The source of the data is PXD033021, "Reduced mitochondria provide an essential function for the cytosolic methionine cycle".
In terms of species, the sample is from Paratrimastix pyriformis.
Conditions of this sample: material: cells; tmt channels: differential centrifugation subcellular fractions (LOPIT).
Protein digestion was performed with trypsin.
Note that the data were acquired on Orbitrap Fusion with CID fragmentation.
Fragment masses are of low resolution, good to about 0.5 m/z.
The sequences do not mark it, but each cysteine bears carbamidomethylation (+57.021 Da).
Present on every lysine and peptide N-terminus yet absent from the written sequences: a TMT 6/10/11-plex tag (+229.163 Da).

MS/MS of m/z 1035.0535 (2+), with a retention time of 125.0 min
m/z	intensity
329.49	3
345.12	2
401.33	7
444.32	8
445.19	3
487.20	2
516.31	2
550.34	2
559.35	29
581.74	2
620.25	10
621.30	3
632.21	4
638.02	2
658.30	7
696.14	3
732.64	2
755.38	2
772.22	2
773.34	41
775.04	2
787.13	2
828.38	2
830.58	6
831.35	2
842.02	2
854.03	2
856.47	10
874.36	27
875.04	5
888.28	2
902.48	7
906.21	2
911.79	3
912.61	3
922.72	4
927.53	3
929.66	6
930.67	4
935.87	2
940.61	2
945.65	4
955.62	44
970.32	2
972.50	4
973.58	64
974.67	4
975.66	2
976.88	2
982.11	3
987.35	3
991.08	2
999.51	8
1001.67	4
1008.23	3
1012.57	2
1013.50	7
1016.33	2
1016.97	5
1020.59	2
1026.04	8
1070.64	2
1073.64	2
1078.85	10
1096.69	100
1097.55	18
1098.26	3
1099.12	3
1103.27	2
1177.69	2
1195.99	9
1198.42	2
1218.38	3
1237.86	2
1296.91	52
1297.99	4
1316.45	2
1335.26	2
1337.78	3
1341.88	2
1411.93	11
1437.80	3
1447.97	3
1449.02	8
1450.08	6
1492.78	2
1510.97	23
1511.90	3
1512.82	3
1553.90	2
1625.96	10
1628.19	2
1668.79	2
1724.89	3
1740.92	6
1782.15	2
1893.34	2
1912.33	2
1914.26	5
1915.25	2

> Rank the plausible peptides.
VDDVDTVPPGLSEDIIR - 0.99

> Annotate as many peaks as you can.
329.49: b1
401.33: y3
444.32: b2
445.19: b2 13C
516.31: y4
559.35: b3
658.30: b4
755.38: b5-H2O
773.34: b5
856.47: b6-H2O
874.36: b6
902.48: y8
945.65: a7
955.62: b7-H2O
973.58: b7
974.67: b7 13C
999.51: y9
1026.04: precursor-H2O^2+
1070.64: b8
1096.69: y10
1097.55: y10 13C
1195.99: y11
1296.91: y12
1297.99: y12 13C
1337.78: b11
1411.93: y13
1510.97: y14
1511.90: y14 13C
1625.96: y15
1740.92: y16
1782.15: b15

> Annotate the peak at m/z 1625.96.
Assignment for m/z 1625.96: y15, i.e. the last 15 residues (DVDTVPPGLSEDIIR), charge 1+.